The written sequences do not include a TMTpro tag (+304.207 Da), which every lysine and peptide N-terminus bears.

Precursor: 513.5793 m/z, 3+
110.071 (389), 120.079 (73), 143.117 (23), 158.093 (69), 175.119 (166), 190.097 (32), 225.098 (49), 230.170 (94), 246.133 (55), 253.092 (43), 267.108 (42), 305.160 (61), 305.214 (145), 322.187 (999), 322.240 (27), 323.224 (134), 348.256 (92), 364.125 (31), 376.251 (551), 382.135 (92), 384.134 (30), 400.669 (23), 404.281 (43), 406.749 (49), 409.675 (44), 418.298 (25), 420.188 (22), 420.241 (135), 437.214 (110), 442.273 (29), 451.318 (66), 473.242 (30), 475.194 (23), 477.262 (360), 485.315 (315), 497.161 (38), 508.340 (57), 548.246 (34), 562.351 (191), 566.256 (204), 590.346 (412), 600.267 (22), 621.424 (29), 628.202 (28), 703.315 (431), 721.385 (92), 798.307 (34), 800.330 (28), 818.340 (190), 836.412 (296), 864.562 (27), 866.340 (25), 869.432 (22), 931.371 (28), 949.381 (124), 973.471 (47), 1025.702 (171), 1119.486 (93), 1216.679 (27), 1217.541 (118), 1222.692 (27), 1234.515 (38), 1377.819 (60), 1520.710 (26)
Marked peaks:
- 175.119: y1 +R
- 322.187: y2 +F
- 437.214: y3 +D
- 566.256: y4 +E
- 703.315: y5 +H
- 818.340: y6 +D
- 409.675: y6^2
- 949.381: y7 +M
- 475.194: y7^2
- 1119.486: y9 +GL
- 420.241: b1 +N[Deamidated]
- 477.262: b2 +G
- 590.346: b3 +L
- 721.385: b4 +M
- 836.412: b5 +D
- 973.471: b6 +H
- 1217.541: b8 +ED
- 158.093: y1-NH3
- 305.160: y2-NH3
- 420.188: y3-NH3
- 548.246: y4-H2O
- 800.330: y6-H2O
- 400.669: y6-H2O^2
- 931.371: y7-H2O
- 600.267: b8-H2O^2
- 562.351: a3
- 225.098: internal DH-CO
- 253.092: internal DH
- 267.108: internal HE
- 364.125: internal DHE-H2O
- 382.135: internal DHE
- 384.134: internal MDH
- 497.161: internal DHED
- 110.071: imm H
- 120.079: imm F
- 305.214: cleaved tag
Interpretation: N[Deamidated]GLMDHEDFR
Posterior probability: 0.99
Modifications: deamidation on N1; Theoretical neutral mass: 1537.7156 Da; Explained intensity: 71%; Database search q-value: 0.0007; From protein: Alpha-actinin-2 (Actn2, Q9JI91); Position in protein: 770-779; Protein's organism: Mus musculus; Stretches of unproven order: none

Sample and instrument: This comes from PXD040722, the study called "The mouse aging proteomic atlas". Taxon: Mus musculus. Recorded for this sample: strain: C57BL/6J; genotype: wild type; mixed in run: ages 6, 15, 24 and 30 months. The digesting enzyme was trypsin. Data were collected on Orbitrap Fusion Lumos.